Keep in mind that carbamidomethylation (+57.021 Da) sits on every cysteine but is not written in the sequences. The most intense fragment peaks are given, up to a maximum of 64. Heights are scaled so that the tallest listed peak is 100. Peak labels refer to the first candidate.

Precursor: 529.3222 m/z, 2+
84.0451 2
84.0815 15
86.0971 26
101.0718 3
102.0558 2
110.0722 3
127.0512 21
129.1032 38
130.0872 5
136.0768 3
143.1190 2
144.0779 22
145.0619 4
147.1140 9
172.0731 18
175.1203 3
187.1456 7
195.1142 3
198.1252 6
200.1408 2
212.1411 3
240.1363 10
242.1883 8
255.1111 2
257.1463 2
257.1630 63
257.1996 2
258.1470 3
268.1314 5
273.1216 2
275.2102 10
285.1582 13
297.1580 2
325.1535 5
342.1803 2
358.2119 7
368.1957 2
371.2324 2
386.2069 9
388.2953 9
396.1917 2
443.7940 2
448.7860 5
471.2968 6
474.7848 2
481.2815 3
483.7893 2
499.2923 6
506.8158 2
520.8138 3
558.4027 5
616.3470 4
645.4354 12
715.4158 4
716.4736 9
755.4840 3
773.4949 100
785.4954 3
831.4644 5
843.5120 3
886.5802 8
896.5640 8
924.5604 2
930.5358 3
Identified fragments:
y1	147.1140
y2	275.2102
y3	388.2953
y7	773.4949
y8	886.5802
y8++	443.7940
y1-H2O	129.1032
y1-NH3	130.0872
y2-H2O	257.1996
y7-H2O	755.4840
internal-SALN	386.2069
Imm-E-H2O	84.0451
Imm-K-NH3	84.0815
Imm-L/I	86.0971
Imm-E	102.0558
Match: (+42.01)-EISALNIKK
Assignment confidence: 90%
Modified residues: acetylation on the N-terminus | Formula: C47H84N12O15 | Share of listed intensity explained: 43% | Backbone bonds with an ion: 5 of 8 | Order not fixed by the main ion series: S3-N6

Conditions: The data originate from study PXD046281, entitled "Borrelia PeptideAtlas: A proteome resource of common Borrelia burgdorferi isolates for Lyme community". Sample organism: Borreliella burgdorferi. Experimental condition: run type: fraction series; strain: B31-5A4; extract: total proteome, high pH reversed-phase fractionation; fraction: fraction 1.